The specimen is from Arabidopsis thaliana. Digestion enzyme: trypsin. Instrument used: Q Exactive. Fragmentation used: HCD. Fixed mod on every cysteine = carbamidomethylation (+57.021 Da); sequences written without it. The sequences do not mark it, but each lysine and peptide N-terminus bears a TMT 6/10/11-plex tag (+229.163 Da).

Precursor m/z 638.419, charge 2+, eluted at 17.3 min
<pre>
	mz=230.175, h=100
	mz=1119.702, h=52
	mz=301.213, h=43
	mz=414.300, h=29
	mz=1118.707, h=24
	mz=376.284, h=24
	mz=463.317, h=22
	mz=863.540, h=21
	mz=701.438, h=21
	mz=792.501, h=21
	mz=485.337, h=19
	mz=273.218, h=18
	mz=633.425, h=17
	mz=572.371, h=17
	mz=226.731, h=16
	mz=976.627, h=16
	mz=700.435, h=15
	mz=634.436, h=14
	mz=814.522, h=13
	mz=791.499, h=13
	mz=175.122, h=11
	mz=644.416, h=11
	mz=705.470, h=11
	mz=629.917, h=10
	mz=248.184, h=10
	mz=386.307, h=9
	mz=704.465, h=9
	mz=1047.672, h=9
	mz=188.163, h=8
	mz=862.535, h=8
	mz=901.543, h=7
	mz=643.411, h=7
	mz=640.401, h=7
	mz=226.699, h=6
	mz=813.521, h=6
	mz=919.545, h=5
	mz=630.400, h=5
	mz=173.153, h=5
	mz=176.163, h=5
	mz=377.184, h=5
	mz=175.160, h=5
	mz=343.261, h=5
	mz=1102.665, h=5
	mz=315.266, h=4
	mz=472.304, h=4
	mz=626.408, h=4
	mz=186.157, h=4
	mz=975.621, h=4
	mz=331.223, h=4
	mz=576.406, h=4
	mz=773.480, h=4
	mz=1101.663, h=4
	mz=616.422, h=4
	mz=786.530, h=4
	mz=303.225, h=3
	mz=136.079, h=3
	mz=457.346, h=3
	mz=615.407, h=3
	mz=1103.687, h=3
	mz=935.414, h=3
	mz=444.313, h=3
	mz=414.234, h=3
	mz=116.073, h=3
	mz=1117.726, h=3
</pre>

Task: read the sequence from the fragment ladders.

The neutral mass of the precursor (m/z 638.419, 2+) is 1274.823 Da.

The y-ion series, read from the C-terminus, with a start of 19.018 (water plus a proton):
y1 376.284: +357.266 = K(+229.16)
y2 463.317: +87.033 = S
y3 576.406: +113.089 = L/I
y4 633.425: +57.019 = G
y5 704.465: +71.040 = A
y6 791.499: +87.034 = S
y7 862.535: +71.036 = A
y8 975.621: +113.086 = L/I
Subtract the last y ion from the whole peptide (MH+): 300.21 = A with the terminal +229.16

b ions in order from the N-terminus, measured from a proton (1.007):
b1 301.213: +300.206 = A with the terminal +229.16
b2 414.300: +113.087 = L/I
b3 485.337: +71.037 = A
b4 572.371: +87.034 = S
b5 643.411: +71.040 = A
b6 700.435: +57.024 = G
b7 813.521: +113.086 = L/I
Delta mass, final b ion to full peptide (MH+ minus water): 444.30 = a gap that fits K(+229.16) + S (order open)

With a calculated mass of 1274.796 Da, ALASAGISK is the matched peptide. The masses do not tell L from I, so that choice is not read from the ladders.

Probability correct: 99%
Fragment assignments:
| m/z | ion |
|---|---|
| 376.284 | y1 |
| 463.317 | y2 |
| 576.406 | y3 |
| 633.425 | y4 |
| 704.465 | y5 |
| 791.499 | y6 |
| 862.535 | y7 |
| 975.621 | y8 |
| 301.213 | b1 |
| 414.300 | b2 |
| 485.337 | b3 |
| 572.371 | b4 |
| 643.411 | b5 |
| 700.435 | b6 |
| 813.521 | b7 |
| 615.407 | y4-H2O |
| 773.480 | y6-H2O |
| 273.218 | a1 |
| 386.307 | a2 |
| 457.346 | a3 |
| 230.175 | cleaved tag |
| 634.436 | y4+i |